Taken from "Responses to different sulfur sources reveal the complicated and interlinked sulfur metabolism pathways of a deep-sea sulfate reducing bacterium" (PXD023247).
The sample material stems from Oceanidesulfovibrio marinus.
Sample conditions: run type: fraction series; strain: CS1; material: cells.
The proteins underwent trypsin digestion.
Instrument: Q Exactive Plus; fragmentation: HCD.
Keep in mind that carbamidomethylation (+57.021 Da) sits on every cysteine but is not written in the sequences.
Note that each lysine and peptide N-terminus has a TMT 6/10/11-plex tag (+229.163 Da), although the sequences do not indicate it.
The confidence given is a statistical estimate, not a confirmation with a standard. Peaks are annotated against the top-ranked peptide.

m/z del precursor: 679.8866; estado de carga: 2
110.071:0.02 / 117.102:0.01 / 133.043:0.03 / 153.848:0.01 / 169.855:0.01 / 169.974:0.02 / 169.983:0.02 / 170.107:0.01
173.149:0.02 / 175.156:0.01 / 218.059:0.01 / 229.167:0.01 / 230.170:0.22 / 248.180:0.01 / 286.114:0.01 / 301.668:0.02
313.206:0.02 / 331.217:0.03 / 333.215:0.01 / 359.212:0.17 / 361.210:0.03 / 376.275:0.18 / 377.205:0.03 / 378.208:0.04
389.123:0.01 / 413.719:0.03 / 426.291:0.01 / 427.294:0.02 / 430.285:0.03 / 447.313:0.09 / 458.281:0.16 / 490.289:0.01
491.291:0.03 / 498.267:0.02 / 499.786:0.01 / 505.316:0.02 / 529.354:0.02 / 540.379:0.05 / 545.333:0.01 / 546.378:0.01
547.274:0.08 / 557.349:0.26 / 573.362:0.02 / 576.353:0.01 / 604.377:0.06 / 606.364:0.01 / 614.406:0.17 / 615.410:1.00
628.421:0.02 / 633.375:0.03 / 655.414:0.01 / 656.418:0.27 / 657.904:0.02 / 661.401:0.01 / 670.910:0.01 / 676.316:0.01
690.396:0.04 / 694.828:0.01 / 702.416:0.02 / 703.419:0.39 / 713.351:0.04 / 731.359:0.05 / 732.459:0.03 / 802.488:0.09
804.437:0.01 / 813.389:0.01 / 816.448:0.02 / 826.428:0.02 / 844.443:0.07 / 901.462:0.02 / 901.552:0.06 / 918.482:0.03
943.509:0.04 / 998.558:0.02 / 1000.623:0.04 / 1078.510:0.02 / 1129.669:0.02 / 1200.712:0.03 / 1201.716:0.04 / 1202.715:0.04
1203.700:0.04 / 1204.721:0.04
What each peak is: 376.275 y1+ +K, 546.378 y3+ +GL, 732.459 y4+ +W, 998.558 y6+ +HE, 499.786 y6++, 361.210 b1+ +M, 498.267 b2+ +H, 813.389 b4+ +EW, 529.354 y3-NH3+, 333.215 a1+, 110.071 immonium H, 230.170 cleaved tag
Ranking:
1) MHEWGLK (highly likely, 90%)
PTMs: only the fixed ones; Formula: C57[13C]8H101N13[15N]2O14S; Calculated monoisotopic mass: 1357.7582 Da; Explained intensity: 12%; Bond coverage: 5 of 6; Protein: Alpha-hydroxy-acid oxidizing protein (DQK91_06525, A0A6P1ZI89); Protein positions: 203-209; Observed mass: 1357.759 Da; Order not shown by the fragments: G5-L6